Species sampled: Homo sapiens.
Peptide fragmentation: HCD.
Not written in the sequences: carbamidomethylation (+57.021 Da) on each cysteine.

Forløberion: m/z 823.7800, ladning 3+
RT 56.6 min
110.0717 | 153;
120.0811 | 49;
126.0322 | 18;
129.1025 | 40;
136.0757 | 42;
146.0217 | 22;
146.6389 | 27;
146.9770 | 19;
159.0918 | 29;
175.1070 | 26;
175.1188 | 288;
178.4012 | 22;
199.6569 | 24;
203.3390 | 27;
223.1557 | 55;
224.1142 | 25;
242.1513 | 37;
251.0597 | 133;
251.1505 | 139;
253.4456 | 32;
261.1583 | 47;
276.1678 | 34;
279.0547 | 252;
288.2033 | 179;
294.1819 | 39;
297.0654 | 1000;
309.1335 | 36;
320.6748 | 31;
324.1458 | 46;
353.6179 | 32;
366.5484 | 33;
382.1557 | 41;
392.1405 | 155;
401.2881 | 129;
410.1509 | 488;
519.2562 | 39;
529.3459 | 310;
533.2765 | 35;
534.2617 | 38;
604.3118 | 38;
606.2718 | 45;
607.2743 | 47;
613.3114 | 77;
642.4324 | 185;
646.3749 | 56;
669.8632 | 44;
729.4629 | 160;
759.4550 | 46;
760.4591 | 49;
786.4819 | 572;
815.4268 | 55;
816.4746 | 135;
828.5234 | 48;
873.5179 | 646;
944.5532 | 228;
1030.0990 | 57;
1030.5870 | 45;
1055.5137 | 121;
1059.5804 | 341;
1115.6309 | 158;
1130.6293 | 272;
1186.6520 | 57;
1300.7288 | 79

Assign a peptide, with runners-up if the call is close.
  CHIPVAGHALLGLADASGSIQLLR [0.99]

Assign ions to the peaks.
{"y8": 873.5179, "y7": 786.4819, "y10": 1059.5804, "y4": 529.3459, "y1": 175.1188, "y11": 1130.6293, "y9": 944.5532, "y5": 642.4324, "y2": 288.2033, "y6": 729.4629, "imm(H)": 110.0717, "int(HI)": 251.1505, "y3": 401.2881, "y13": 1300.7288, "y21(2+)": 1030.0990, "int(HI-CO)": 223.1557, "int(IQ)": 242.1513}

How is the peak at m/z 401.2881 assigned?
The signal at m/z 401.2881 corresponds to y3, namely the last 3 residues (LLR), charge 1+.

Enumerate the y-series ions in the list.
y1, y2, y3, y4, y5, y6, y7, y8, y9, y10, y11, y13 and y21.

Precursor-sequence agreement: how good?
Since the calculated m/z is 823.7847, the error works out to -5.7 ppm.

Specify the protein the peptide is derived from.
Diphthine methyltransferase (DPH7, Q9BTV6), residues 97 to 120.